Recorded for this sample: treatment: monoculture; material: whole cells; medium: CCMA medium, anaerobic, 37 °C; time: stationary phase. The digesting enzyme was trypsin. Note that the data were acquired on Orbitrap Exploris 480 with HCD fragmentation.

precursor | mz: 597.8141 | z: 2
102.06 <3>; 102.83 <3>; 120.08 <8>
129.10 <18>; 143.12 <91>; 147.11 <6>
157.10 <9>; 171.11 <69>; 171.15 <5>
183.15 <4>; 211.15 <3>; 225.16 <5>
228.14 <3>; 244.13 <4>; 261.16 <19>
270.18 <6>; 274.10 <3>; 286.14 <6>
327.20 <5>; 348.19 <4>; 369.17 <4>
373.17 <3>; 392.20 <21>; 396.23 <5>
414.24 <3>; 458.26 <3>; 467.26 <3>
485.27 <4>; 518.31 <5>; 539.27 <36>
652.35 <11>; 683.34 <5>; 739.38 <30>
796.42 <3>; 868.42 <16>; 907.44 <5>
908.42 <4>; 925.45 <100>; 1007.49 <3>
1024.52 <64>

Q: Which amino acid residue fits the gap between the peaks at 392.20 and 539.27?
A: Gap: 147.07 | Match: phenylalanine (F) | Residue mass: 147.07

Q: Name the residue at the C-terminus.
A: K = lysine.

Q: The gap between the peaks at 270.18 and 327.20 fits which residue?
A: The gap amounts to 57.02; the matching residue is glycine (G) at residue mass 57.02.

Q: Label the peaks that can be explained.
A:
y1	147.11
y2	261.16
y3	392.20
y4	539.27
y5	652.35
y6	739.38
y7	868.42
y8	925.45
y9	1024.52
b2	171.11
b3	270.18
b4	327.20
y1-H2O	129.10
y2-NH3	244.13
y8-H2O	907.44
y8-NH3	908.42
y9-NH3	1007.49
a2	143.12
VG internal	157.10
GES internal	274.10
VGE internal	286.14
SIF internal	348.19
VGES internal	373.17
immonium E	102.06
immonium F	120.08

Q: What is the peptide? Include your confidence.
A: AVVGESIFMNK (very strong)

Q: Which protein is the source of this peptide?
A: TIGR00266 family protein (MMP0623, Q6LZK4, Methanococcus maripaludis), residues 57 to 67.

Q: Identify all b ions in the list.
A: b2, b3 and b4.

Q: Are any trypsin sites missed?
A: No missed cleavages.